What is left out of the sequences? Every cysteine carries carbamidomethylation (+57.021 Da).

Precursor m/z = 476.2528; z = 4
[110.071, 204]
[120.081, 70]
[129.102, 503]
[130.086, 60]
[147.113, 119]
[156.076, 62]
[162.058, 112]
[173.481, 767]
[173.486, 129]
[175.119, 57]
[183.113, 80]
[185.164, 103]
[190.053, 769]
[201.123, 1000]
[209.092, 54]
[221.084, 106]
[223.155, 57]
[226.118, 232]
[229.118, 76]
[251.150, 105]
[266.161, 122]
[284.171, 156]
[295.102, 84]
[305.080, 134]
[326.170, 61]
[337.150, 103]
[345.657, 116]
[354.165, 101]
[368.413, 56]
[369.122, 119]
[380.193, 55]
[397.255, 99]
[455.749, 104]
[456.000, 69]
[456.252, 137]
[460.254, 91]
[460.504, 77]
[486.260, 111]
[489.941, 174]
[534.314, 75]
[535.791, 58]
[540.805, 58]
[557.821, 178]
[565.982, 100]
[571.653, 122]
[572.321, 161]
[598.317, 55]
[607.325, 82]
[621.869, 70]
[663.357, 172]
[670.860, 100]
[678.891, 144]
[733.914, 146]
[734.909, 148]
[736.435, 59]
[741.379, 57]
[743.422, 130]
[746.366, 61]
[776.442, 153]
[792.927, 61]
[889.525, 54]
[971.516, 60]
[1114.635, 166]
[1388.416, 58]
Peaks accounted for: 147.113 (y_1); 284.171 (y_2); 397.255 (y_3); 534.314 (y_4); 663.357 (y_5); 776.442 (y_6); 889.525 (y_7); 1114.635 (y_9); 557.821 (y_9 2+); 621.869 (y_10 2+); 678.891 (y_11 2+); 571.653 (y_14 3+); 190.053 (b_1); 305.080 (b_2); 129.102 (y_1-H2O); 130.086 (y_1-NH3); 266.161 (y_2-H2O); 733.914 (y_12-H2O 2+); 354.165 (b_3-CH4SO); 162.058 (a_1); 460.254 (parent-CH4SO 4+); 380.193 (LEH internal); 110.071 (H immonium); 460.504 (parent-CH4SO 4+ 13C)
First choice: (ac)-M(ox)DLQNKPQILEHLHK
Est. probability: 0.99
Modified residues: acetylation on the N-terminus and oxidation on M1
Elemental formula: C83H136N24O25S
Calculated monoisotopic mass: 1900.9829 Da
Precursor error: -0.4 ppm
Matched intensity: 42%
Taxon: Chlamydomonas reinhardtii
Order not shown by the fragments: L3-Q4, P7-Q8

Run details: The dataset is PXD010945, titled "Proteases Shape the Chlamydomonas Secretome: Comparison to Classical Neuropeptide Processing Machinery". The analysed material came from Chlamydomonas reinhardtii. The sample: material: soluble secretome of mating gametes; extract: SDS-PAGE gel slice, tryptic digest. Protease for the digest: trypsin. Precursors were fragmented using HCD; instrument: Orbitrap Fusion.